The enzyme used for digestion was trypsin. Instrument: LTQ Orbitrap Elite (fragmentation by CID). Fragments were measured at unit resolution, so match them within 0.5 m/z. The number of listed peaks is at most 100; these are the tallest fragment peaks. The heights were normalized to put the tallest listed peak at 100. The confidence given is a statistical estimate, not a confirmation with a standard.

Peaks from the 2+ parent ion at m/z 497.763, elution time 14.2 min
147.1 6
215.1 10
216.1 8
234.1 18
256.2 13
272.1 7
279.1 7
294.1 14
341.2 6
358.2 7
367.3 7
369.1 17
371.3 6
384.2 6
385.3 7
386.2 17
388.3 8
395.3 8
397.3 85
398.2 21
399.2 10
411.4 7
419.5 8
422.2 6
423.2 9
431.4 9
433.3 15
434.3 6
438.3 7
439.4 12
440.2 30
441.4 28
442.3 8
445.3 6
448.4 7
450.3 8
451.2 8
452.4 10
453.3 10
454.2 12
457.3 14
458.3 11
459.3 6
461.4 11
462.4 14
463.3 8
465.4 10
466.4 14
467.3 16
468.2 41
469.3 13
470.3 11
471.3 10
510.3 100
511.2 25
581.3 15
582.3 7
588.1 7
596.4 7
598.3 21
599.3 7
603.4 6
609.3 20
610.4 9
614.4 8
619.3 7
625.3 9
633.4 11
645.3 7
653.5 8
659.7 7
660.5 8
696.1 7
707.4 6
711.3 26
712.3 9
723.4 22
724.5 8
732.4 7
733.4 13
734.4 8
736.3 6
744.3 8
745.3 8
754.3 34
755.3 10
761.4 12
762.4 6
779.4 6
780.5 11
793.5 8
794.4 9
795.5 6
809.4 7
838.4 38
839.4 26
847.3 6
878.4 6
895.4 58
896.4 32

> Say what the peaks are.
147.1 = y1, 234.1 = y2, 397.3 = y3, 510.3 = y4, 609.3 = y5, 723.4 = y6, 838.4 = y7, 895.4 = y8, 272.1 = b3, 386.2 = b4, 598.3 = b6, 761.4 = b7, 878.4 = y8-NH3, 369.1 = b4-NH3, 468.2 = b5-NH3, 581.3 = b6-NH3, 744.3 = b7-NH3, 733.4 = a7, 398.2 = y3+i, 469.3 = b5-NH3+i, 511.2 = y4+i, 582.3 = b6-NH3+i, 599.3 = b6+i, 610.4 = y5+i, 724.5 = y6+i, 762.4 = b7+i, 839.4 = y7+i, 896.4 = y8+i

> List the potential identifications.
VGDNVIYSK
Estimated probability: 99%
Competing matches: nothing close

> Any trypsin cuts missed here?
The peptide contains none.

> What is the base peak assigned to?
That's y4 at m/z 510.3, in other words the last 4 residues (IYSK), charge 1+.

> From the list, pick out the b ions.
b3, b4, b6 and b7.